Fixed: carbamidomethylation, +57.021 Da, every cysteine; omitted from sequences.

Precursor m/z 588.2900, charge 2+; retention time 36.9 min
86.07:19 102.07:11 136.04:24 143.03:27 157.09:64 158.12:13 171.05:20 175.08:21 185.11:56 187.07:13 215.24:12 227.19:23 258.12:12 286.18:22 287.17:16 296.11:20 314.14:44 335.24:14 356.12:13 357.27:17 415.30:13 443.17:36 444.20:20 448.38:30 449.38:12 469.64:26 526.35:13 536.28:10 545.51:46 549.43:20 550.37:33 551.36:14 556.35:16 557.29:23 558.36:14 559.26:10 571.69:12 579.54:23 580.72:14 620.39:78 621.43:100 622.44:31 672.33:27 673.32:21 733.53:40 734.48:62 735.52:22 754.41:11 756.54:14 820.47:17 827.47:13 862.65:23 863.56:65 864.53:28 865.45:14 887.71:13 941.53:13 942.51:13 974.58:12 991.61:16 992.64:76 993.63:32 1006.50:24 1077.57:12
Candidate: SPEEIATLCR
Match confidence: very high
Mods: only the fixed ones | Elemental formula: C48H82N14O18S | Precursor mass error: +0.2 ppm | Cleavages seen: 8 of 9 | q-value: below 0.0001 | Measured neutral mass: 1174.565 Da
Annotation:
86.07	L/I immonium
157.09	a2
175.08	y1
185.11	b2
286.18	a3
296.11	b3-H2O
314.14	b3
335.24	y2
415.30	a4
443.17	b4
448.38	y3
449.38	y3 M+1
549.43	y4
556.35	b5
579.54	precursor-H2O(2+)
620.39	y5
733.53	y6
862.65	y7
974.58	y8-NH3
991.61	y8

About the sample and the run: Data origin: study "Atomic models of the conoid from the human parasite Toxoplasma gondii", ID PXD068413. The sample material stems from Toxoplasma gondii. Isolated conoid preparation run on 12% Bis-Tris SDS-PAGE, lanes cut into three sections and pooled, in-gel trypsin digestion; 2 h gradient on C18 CSH nanocolumn, Orbitrap Eclipse OT-IT-HCD. The proteins underwent trypsin digestion. Mass spectrometer: Orbitrap Eclipse. Fragment m/z values are accurate only to about 0.5.